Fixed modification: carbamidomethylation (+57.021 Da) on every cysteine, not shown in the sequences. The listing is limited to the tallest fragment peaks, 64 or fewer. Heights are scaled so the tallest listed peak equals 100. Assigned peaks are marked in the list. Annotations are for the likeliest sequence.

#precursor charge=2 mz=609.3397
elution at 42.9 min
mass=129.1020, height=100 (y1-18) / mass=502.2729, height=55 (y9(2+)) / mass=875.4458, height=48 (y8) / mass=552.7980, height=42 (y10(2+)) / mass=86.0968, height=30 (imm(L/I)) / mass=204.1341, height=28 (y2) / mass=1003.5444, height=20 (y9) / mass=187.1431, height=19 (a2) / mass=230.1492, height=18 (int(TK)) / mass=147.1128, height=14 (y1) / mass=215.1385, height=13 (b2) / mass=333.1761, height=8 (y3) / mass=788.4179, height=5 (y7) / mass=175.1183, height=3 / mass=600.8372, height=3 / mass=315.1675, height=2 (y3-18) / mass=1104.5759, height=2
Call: ITKSNVEIEGK - 99%
Calculated mass: 1216.6663 Da; Matched intensity: 98%; Cleavages seen: 7 of 10; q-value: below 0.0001; Measured neutral mass: 1216.665 Da; Order not shown by the fragments: N5-I8

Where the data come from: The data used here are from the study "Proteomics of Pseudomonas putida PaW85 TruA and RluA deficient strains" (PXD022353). Sampled organism(s): Pseudomonas putida KT2440. Sample conditions: strain: PaW85 (KT2440 isogenic); material: whole cells; genotype: rluA deletion; medium: M9 glucose + casamino acids; time: mid-log phase. Digested with trypsin. MS instrument: LTQ Orbitrap XL.